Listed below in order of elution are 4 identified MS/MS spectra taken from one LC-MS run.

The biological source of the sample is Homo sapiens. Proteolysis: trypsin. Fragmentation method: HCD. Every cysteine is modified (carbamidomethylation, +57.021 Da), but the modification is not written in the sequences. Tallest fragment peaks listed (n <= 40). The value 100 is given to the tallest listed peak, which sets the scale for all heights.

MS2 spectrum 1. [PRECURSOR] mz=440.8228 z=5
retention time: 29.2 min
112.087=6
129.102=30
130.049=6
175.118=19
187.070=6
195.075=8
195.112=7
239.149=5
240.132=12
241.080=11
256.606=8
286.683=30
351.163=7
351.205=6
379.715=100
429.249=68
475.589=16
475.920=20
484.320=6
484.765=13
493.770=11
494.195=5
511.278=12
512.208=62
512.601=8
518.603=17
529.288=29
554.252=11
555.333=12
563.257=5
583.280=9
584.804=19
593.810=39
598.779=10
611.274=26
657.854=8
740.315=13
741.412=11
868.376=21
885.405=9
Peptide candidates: {"EEDRVEQKEAEVGELQRR": "99%"}
Labelled peaks:
ion	m/z
y1 +R	175.118
y4²⁺ +LQR	286.683
y5²⁺ +E	351.205
y6²⁺ +G	379.715
y7²⁺ +V	429.249
y8²⁺ +E	493.770
y9²⁺ +A	529.288
y10²⁺ +E	593.810
y11²⁺ +K	657.854
y4-NH3	555.333
y8-H2O²⁺	484.765
y10-H2O²⁺	584.804
b2-H2O	241.080
b4-H2O	512.208
b4-H2O²⁺	256.606
b5-H2O	611.274
b6-H2O	740.315
b7-H2O	868.376
b9-H2O²⁺	563.257
b10-H2O²⁺	598.779
internal-GE	187.070
imm R-NH3	112.087

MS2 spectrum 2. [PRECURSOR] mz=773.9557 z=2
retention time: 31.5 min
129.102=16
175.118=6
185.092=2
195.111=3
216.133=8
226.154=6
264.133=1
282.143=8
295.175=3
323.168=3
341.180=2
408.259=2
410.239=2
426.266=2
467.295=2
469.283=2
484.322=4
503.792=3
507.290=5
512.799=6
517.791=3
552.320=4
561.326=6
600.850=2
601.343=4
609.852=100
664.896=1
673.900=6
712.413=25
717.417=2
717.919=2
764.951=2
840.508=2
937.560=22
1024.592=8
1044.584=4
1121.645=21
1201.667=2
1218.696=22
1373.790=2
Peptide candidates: {"ISKPPSPKPMPVIR": "99%"}
Labelled peaks:
ion	m/z
y1 +R	175.118
y4 +PVI	484.322
y6 +PM	712.413
y7 +K	840.508
y8 +P	937.560
y8²⁺	469.283
y9 +S	1024.592
y9²⁺	512.799
y10 +P	1121.645
y10²⁺	561.326
y11 +P	1218.696
y11²⁺	609.852
y12²⁺ +K	673.900
y13²⁺ +S	717.417
b4	426.266
y4-NH3	467.295
y9-H2O²⁺	503.792
y10-H2O²⁺	552.320
y11-NH3	1201.667
y11-H2O²⁺	600.850
y11-NH3²⁺	601.343
y12-H2O²⁺	664.896
b4-H2O	408.259
p-H2O²⁺	764.951
internal-PS	185.092
internal-PP	195.111
internal-SK	216.133
internal-KP	226.154
internal-PPS-H2O	264.133
internal-PPS	282.143
internal-SKPP	410.239
internal-PPSPK	507.290
y13²⁺ iso1	717.919

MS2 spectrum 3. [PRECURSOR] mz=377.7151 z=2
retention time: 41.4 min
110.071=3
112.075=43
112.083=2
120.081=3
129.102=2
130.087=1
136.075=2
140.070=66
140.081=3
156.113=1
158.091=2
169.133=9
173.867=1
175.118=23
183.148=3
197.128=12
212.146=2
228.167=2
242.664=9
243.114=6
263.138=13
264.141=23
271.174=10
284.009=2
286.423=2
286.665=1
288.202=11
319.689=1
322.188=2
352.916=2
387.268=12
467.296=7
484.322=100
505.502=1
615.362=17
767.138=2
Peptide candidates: {"[Acetyl]-PMPVIR": "99%"}
Labelled peaks:
ion	m/z
y1 +R	175.118
y2 +I	288.202
y3 +V	387.268
y4 +P	484.322
y4²⁺	242.664
y5 +M	615.362
b1 +[Acetyl]-P	140.070
y1-NH3	158.091
y2-NH3	271.174
y4-NH3	467.296
a1	112.075
a2	243.114
internal-PV-CO	169.133
internal-PV	197.128

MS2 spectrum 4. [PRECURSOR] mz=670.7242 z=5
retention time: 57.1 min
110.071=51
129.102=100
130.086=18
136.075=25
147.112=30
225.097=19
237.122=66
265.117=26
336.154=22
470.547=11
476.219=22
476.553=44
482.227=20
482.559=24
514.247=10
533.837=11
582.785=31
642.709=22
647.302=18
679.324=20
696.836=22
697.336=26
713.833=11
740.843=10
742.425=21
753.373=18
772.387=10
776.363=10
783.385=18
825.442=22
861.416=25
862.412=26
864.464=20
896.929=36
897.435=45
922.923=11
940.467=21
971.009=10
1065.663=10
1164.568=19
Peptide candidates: {"KTYAMVSSHSAGHSLASELVESHDGHEEIIK": "90%"}
Labelled peaks:
ion	m/z
y1 +K	147.112
y7	825.442
y8 +D	940.467
y10 +SH	1164.568
y10²⁺	582.785
y11²⁺ +E	647.302
y12²⁺ +V	696.836
y13²⁺ +L	753.373
y15²⁺ +SE	861.416
y16²⁺ +A	896.929
b13²⁺	679.324
b14³⁺ +S	482.227
b18²⁺	922.923
y1-H2O	129.102
y1-NH3	130.086
b14-H2O²⁺	713.833
internal-SH	225.097
internal-TY-CO	237.122
internal-TY	265.117
internal-TYA	336.154
imm H	110.071
imm Y	136.075
b14³⁺ iso1	482.559
y12²⁺ iso1	697.336
y16²⁺ iso1	897.435